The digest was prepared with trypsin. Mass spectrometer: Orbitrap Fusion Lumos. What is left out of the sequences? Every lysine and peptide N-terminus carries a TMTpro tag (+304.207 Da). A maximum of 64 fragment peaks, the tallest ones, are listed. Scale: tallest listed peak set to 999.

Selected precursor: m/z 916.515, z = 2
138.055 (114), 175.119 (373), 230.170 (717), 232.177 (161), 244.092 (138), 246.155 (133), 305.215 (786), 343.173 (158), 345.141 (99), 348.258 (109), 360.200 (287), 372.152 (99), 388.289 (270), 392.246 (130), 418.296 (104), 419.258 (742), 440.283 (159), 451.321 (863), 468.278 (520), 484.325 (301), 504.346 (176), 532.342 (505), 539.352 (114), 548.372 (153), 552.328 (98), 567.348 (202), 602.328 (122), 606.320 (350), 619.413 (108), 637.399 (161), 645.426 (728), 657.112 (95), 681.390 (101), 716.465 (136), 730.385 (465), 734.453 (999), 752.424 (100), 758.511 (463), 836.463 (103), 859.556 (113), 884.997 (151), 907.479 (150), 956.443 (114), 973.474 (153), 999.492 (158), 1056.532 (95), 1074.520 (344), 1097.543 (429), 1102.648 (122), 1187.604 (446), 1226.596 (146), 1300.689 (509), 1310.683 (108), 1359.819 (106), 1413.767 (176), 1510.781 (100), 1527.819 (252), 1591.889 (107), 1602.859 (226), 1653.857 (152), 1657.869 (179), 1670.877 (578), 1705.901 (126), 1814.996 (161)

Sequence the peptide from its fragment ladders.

The precursor at m/z 916.515, charge 2+, has a neutral mass of 1831.015 Da.

y series, read from the C-terminus, beginning at water plus a proton (19.018):
y1 175.119: +156.101 = R
y2 246.155: +71.036 = A
y3 360.200: +114.045 = N
y5 602.328: +242.128 = perhaps E + L/I (order unknown)
y6 730.385: +128.057 = Q
y8 973.474: +243.089 = perhaps D + Q, or E + N, or G + W (order unknown)
y9 1074.520: +101.046 = T
y10 1187.604: +113.084 = L/I
y11 1300.689: +113.085 = L/I
y12 1413.767: +113.078 = L/I
Interval from the last y ion to the full peptide (MH+): 418.26 = N with the terminal +304.21

b ions read from the N-terminal end; the starting point is a proton (1.007):
b1 419.258: +418.251 = N with the terminal +304.21
b2 532.342: +113.084 = L/I
b3 645.426: +113.084 = L/I
b4 758.511: +113.085 = L/I
b5 859.556: +101.045 = T
b7 1102.648: +243.092 = perhaps D + Q, or E + N, or G + W (order unknown)

The steps fix NLLLT{243.092}Q{242.128}NAR, where a mass stands for residues that they leave open. Read L as L or I.

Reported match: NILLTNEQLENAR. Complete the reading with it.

NE accounts for the 243.092 gap (calc. 243.086).
LE accounts for the 242.128 gap (calc. 242.127).
Peptide mass: 1831.012 Da (calculated).

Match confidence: near certain, 99%
Fragment assignments: {"y1+": 175.119, "y2+": 246.155, "tag ion": 305.215, "y3-NH3+": 343.173, "int. TNE": 345.141, "y3+": 360.200, "int. NEQ": 372.152, "b1+": 419.258, "a2+": 504.346, "b2+": 532.342, "y5+": 602.328, "b3+": 645.426, "y6+": 730.385, "b4+": 758.511, "b5+": 859.556, "y8-NH3+": 956.443, "y8+": 973.474, "y9+": 1074.520, "b7+": 1102.648, "y10+": 1187.604, "y11+": 1300.689, "y12+": 1413.767}